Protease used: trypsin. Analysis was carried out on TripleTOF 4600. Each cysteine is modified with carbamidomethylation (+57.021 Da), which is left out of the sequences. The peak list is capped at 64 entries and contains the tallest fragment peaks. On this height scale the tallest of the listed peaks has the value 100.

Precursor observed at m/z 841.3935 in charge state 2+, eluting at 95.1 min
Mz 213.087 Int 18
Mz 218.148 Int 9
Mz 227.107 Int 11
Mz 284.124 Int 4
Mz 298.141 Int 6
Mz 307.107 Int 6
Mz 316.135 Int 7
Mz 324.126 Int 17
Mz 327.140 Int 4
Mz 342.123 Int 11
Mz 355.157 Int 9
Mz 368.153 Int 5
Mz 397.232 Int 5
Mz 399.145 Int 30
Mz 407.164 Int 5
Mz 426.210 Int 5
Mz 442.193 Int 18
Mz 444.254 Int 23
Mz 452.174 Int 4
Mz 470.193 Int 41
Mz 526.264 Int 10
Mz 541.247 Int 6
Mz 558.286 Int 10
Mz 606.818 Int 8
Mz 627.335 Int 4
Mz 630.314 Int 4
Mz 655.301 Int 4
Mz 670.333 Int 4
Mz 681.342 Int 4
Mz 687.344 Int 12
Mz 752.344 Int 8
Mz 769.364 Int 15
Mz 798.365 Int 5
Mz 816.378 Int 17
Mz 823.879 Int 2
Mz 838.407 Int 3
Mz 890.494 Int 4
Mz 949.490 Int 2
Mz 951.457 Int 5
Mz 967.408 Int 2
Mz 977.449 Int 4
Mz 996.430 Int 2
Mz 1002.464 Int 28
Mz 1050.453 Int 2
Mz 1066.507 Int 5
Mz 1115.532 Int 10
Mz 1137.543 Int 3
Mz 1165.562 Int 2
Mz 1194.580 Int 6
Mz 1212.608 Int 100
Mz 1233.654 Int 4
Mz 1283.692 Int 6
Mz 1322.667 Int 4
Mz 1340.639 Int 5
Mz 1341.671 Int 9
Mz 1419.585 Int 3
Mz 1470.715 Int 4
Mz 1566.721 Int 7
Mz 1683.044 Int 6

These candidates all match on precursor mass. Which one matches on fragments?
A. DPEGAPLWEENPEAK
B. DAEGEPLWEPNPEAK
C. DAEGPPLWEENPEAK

Select A (DPEGAPLWEENPEAK). Matching b and y ions: 14 for A, 4 for B and 10 for C.

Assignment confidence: 0.99
Marked peaks: 1212.608 y10 | 470.193 b5 | 399.145 b4 | 1002.464 y8 | 444.254 y4 | 442.193 a5 | 213.087 b2 | 816.378 y7 | 687.344 y6 | 342.123 b3 | 526.264 internal-PLWE | 558.286 y5 | 1115.532 y9 | 218.148 y2 | 355.157 internal-PEGA | 1566.721 y14 | 298.141 internal-PEA | 1194.580 y10-H2O | 1340.639 y12 | 798.365 y7-H2O | 284.124 internal-PEG | 452.174 b5-H2O | 977.449 b9-H2O